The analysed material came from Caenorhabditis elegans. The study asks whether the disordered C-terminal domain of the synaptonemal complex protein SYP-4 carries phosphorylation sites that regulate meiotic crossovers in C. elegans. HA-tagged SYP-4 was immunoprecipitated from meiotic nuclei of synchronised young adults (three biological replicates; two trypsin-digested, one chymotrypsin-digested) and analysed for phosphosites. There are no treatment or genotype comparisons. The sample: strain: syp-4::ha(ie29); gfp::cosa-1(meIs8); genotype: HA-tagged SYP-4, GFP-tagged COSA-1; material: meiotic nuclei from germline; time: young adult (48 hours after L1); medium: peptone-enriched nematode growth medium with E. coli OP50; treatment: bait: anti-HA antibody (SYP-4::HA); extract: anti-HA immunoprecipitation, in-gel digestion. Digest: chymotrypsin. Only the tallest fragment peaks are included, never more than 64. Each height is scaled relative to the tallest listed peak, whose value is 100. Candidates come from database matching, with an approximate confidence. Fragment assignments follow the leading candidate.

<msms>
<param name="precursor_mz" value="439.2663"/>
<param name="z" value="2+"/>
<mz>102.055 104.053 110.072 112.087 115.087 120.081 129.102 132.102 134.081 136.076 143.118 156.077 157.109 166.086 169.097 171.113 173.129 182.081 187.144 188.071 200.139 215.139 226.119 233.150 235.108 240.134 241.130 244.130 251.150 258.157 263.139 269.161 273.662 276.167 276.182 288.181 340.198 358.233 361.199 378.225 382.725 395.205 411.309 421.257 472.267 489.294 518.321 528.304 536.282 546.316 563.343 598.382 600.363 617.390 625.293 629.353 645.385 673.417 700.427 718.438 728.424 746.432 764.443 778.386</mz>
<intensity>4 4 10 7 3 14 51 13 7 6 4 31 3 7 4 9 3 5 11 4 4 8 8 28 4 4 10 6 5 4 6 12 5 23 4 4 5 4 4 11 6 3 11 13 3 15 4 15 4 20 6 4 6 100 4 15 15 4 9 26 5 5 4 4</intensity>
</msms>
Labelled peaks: 132.102 -> y1+ +L, 233.150 -> y2+ +T, 361.199 -> b3+ +RFG, 489.294 -> b4+ +K, 546.316 -> b5+ +G, 273.662 -> b5++, 645.385 -> b6+ +V, 746.432 -> b7+ +T, 215.139 -> y2-H2O+, 472.267 -> b4-NH3+, 528.304 -> b5-H2O+, 728.424 -> b7-H2O+, 276.182 -> a2+, 518.321 -> a5+, 617.390 -> a6+, 718.438 -> a7+, 112.087 -> R-NH3 immonium, 120.081 -> F immonium
What it could be:
#1 RFGKGVTL, probability 99%
Chemical formula: C40H68N12O10 | Intensity explained: 44% | Organism: Caenorhabditis elegans